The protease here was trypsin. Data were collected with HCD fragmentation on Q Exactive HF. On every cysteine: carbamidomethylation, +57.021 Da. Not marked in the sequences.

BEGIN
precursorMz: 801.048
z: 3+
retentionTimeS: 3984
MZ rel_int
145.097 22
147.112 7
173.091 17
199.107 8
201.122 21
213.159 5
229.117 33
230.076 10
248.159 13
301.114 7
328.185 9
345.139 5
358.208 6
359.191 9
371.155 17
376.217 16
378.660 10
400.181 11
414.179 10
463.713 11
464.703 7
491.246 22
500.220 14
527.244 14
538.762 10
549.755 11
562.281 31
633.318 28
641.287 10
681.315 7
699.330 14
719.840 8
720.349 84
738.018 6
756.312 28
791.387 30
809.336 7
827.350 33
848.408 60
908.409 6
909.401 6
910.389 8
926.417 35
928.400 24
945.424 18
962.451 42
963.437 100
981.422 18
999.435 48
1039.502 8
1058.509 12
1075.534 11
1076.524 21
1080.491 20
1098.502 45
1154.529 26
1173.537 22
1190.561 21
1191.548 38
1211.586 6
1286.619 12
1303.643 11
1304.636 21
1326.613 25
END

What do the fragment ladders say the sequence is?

Since the precursor at m/z 801.048 has charge 3+, its neutral mass is 2400.122 Da.

y ladder (C-terminus first), start = water + proton (19.018):
y1 147.112: +128.094 = K
y2 248.159: +101.047 = T
y3 376.217: +128.058 = Q
y4 491.246: +115.029 = D
y5 562.281: +71.035 = A
y6 633.318: +71.037 = A
y7 720.349: +87.031 = S
y8 791.387: +71.038 = A
y9 848.408: +57.021 = G
y10 962.451: +114.043 = N
y11 1075.534: +113.083 = L/I
y12 1190.561: +115.027 = D
y13 1303.643: +113.082 = L/I
From the end of the y ladder to the whole peptide (MH+): 1097.49 = residues not identified by this step

b series, N-terminal end first, starting from the mass of a proton (1.007):
b2 173.091: +172.084 = a gap consistent with A + T
b? 699.330: +526.239 = residues not identified by this step
b? 928.400: +229.070 = a gap consistent with D + N
b? 999.435: +71.035 = A
b? 1098.502: +99.067 = V
b? 1211.586: +113.084 = L/I
b? 1326.613: +115.027 = D

What the steps support is [172.084 Da][526.239 Da][229.070 Da]AVLDLNGASAADQTK; they leave the rest open. Mass does not tell L from I, so L stands for either.

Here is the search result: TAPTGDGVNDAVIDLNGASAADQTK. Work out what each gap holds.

The gap of 172.084 is TA, calculated 172.085.
The gap of 526.239 is PTGDGV, calculated 526.239.
The gap of 229.070 is ND, calculated 229.070.
Its calculated mass is 2400.140 Da, and the precursor gives 2400.122.

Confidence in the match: almost certain, 99%
Peak labels:
147.11  y1
248.16  y2
376.22  y3
491.25  y4
562.28  y5
633.32  y6
720.35  y7
791.39  y8
848.41  y9
962.45  y10
1075.53  y11
1190.56  y12
1303.64  y13
173.09  b2
699.33  b8
928.40  b10
999.44  b11
1098.50  b12
1211.59  b13
1326.61  b14
358.21  y3-H2O
359.19  y3-NH3
945.42  y10-NH3
1058.51  y11-NH3
1173.54  y12-NH3
1286.62  y13-NH3
681.32  b8-H2O
910.39  b10-H2O
981.42  b11-H2O
1080.49  b12-H2O
145.10  a2
199.11  int PT
201.12  int ID-CO
213.16  int VI
229.12  int ID
230.08  int ND
301.11  int NDA
328.19  int VID
345.14  int DQT
371.16  int PTGD
400.18  int VNDA
527.24  int PTGDGV